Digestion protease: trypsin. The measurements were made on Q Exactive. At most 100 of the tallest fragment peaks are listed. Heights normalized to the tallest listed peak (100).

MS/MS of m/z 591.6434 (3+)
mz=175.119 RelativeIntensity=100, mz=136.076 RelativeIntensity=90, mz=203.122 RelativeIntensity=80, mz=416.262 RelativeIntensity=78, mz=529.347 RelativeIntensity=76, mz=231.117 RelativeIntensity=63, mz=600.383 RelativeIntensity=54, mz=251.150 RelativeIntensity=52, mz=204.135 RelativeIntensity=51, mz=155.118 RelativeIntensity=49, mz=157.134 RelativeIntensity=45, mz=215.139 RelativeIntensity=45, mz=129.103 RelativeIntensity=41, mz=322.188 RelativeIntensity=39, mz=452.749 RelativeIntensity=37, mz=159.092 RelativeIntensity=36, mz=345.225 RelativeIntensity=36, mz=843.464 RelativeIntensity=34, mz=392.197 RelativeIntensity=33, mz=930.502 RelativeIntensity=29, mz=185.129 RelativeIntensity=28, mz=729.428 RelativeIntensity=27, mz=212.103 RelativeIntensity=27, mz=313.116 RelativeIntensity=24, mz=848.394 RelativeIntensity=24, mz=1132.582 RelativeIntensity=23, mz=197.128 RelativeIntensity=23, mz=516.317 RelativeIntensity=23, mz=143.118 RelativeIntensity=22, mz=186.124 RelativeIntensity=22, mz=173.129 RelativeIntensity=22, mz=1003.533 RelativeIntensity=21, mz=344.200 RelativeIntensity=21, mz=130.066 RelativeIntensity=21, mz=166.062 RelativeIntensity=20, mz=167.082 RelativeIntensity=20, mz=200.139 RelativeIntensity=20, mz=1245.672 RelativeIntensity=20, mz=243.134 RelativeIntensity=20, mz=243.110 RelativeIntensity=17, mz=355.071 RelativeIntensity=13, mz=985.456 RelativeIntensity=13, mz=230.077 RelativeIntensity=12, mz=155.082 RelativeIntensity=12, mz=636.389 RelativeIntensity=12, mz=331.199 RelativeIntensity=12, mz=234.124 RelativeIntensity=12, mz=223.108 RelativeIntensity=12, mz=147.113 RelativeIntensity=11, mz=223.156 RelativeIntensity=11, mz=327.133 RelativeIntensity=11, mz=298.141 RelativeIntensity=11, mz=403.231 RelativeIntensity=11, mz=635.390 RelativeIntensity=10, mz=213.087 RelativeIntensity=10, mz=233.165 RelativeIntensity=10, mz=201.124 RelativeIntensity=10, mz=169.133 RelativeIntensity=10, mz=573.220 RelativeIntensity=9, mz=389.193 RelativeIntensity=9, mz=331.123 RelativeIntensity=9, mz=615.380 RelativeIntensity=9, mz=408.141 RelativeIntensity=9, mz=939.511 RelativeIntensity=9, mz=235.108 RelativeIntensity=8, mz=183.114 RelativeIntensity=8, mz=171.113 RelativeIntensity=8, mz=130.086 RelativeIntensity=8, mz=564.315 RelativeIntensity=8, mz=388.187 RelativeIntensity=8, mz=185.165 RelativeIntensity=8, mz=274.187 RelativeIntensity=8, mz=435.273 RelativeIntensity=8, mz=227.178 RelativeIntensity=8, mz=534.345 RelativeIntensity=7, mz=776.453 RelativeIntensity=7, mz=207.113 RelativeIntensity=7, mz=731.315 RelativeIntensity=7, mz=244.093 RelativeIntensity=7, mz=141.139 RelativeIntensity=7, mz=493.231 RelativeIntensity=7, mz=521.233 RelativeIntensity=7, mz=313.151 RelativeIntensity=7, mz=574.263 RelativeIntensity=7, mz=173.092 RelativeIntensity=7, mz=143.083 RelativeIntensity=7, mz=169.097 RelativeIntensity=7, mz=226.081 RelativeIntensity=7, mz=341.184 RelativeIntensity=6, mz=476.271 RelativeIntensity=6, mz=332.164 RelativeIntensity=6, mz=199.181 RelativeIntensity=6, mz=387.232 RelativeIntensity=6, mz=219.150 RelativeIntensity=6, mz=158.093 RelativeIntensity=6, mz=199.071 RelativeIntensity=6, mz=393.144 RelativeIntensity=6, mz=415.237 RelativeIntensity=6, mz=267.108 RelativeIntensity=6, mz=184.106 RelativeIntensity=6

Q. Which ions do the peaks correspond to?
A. 175.119 is y1 +R; 274.187 is y2 +V; 345.225 is y3 +A; 416.262 is y4 +A; 529.347 is y5 +L; 600.383 is y6 +A; 729.428 is y7 +E; 843.464 is y8 +N; 930.502 is y9 +S; 231.117 is b2 +VM; 344.200 is b3 +I; 415.237 is b4 +A; 158.093 is y1-NH3; 203.122 is a2; 313.116 is internal-SNE-H2O; 331.123 is internal-SNE; 159.092 is imm W

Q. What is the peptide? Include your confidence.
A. VMIAWNQSNEALAAVR
ID confidence: 99%
Other candidates: none in contention

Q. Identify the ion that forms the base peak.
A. m/z 175.119, ion y1, the last residue (R), charge 1+.

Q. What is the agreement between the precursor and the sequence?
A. Against the calculated m/z of 591.6419, the error is +2.5 ppm.

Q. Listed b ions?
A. b2, b3 and b4.